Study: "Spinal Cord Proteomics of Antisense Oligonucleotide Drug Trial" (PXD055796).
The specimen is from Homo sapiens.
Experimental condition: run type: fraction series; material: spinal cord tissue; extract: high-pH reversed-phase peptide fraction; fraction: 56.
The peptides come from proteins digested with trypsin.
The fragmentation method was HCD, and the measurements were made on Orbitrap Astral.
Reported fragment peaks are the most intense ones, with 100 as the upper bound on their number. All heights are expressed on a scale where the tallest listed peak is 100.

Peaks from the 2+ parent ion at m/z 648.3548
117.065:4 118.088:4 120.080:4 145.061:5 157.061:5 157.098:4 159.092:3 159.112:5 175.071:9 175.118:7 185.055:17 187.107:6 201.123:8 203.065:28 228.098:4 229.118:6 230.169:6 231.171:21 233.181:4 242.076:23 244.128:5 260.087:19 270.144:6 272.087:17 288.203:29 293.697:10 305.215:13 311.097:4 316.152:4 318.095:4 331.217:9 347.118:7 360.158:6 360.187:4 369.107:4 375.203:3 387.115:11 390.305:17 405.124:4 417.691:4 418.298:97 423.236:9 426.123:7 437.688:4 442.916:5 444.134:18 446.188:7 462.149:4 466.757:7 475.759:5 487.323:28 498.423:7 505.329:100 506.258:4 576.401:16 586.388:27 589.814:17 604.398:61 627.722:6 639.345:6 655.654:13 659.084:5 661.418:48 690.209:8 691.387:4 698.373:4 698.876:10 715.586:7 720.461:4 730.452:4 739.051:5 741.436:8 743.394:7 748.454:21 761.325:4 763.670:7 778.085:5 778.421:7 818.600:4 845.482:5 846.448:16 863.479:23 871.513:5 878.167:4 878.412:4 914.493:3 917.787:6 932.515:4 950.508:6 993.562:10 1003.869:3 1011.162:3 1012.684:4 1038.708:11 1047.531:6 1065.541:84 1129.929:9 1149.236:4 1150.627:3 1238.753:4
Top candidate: [TMTpro]-ISVGSDSDLV
Posterior probability: 99%
Precursor mass error: +0.7 ppm
Explained intensity: 63%
Measured neutral mass: 1294.695 Da
Interpreted peaks: y1 118.088; y2 231.171; y9 878.412; b1 418.298; b2 505.329; b3 604.398; b4 661.418; b5 748.454; b6 863.479; b7 950.508; b8 1065.541; b2-18 487.323; b3-18 586.388; b5-18 730.452; b8-18 1047.531; a1 390.305; a3 576.401; a5 720.461; p-18(2+) 639.345; int(GS-28) 117.065; int(GS) 145.061; int(VG) 157.098; int(SV-28) 159.112; int(SD-28) 175.071; int(SD-18) 185.055; int(SV) 187.107; int(DL-28) 201.123; int(SD) 203.065; int(DL) 229.118; int(GSD-18) 242.076; int(SVG) 244.128; int(GSD) 260.087; int(SDL) 316.152; int(DSD) 318.095; int(GSDS) 347.118; int(SDSD) 405.124; intact tag 305.215